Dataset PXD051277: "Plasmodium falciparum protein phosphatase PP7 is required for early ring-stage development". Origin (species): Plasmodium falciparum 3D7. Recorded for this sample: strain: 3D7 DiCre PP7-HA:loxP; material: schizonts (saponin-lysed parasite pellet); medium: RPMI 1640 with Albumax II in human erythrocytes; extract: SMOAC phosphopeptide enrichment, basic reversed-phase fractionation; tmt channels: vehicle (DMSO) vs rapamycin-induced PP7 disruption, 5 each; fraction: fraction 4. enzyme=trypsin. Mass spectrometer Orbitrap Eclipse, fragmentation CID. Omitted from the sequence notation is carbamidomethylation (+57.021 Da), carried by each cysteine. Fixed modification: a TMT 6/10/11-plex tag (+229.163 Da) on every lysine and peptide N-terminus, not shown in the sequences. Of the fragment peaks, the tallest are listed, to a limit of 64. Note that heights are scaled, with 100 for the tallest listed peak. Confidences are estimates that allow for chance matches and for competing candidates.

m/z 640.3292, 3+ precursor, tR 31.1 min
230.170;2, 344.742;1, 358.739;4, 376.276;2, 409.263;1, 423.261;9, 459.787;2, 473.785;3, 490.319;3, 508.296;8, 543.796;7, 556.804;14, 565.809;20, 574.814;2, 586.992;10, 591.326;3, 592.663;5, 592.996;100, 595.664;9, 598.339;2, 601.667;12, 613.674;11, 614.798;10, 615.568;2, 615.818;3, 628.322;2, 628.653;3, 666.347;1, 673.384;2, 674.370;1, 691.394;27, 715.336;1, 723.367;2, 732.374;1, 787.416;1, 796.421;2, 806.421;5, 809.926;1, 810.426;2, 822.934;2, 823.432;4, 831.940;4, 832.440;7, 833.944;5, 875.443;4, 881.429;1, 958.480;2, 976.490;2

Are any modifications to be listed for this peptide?
Yes; phosphorylation on S5.

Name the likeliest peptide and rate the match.
KEETS(ph)DSNNK [0.95]

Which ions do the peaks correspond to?
230.170: whole tag, 358.739: b(2)^2, 376.276: y(1), 423.261: b(3)^2, 473.785: b(4)^2, 490.319: y(2), 508.296: b(5)-H3PO4^2, 565.809: b(6)-H3PO4^2, 614.798: b(6)^2, 666.347: b(8)-H3PO4^2, 673.384: y(4)-H2O, 674.370: y(4)-NH3, 691.394: y(4), 715.336: b(8)^2, 723.367: b(9)-H3PO4^2, 806.421: y(5), 875.443: y(6)-H3PO4, 976.490: y(7)-H3PO4

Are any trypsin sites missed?
Number missed: 1, directly after K1.

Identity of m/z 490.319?
That peak, m/z 490.319, is y(2): the last 2 residues (NK), charge 1+.

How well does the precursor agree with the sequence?
Using the theoretical m/z of 640.3291, one obtains an error of +0.2 ppm.

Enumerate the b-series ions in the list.
b2, b3, b4, b6 and b8.